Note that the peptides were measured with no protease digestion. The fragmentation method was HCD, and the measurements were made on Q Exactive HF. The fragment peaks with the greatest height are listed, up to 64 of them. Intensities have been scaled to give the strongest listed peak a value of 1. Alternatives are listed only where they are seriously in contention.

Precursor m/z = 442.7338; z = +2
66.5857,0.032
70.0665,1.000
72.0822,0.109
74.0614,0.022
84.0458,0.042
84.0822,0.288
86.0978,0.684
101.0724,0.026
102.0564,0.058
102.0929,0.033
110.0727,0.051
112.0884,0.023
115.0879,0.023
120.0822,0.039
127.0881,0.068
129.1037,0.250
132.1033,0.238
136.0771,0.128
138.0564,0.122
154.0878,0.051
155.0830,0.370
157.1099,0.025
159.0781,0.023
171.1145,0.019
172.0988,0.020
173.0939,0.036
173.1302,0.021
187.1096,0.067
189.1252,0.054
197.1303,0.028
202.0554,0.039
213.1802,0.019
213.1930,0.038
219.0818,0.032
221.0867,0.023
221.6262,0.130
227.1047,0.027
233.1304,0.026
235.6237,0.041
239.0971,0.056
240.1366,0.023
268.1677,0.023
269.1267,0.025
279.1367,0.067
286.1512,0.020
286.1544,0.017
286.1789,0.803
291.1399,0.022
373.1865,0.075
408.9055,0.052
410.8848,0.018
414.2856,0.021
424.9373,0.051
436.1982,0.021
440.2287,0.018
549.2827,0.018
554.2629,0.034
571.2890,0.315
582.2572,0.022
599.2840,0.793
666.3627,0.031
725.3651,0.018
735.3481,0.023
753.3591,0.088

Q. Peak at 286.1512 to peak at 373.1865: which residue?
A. The separation is 87.0353, consistent with serine (S) at residue mass 87.0320.

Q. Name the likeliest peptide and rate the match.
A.
1. RESPEPGL (95%)
2. DGLQGQPGL (5%)
Different peptides fit this precursor.

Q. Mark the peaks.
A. 70.0665: Imm-P | 84.0458: Imm-E-H2O | 86.0978: Imm-L/I | 102.0564: Imm-E | 112.0884: Imm-R-NH3 | 127.0881: internal-PG-CO | 132.1033: y1 | 155.0830: internal-PG | 171.1145: y2-H2O | 189.1252: y2 | 227.1047: internal-PE | 235.6237: b4++ | 268.1677: y3-H2O | 269.1267: b2-NH3 | 286.1512: b2 | 286.1789: y3 | 291.1399: b5-H2O++ | 373.1865: b3 | 571.2890: a5 | 582.2572: b5-NH3 | 599.2840: b5 | 725.3651: a7 | 735.3481: b7-H2O | 753.3591: b7

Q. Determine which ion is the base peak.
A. The ion at m/z 70.0665 is Imm-P, corresponding to the immonium ion of proline.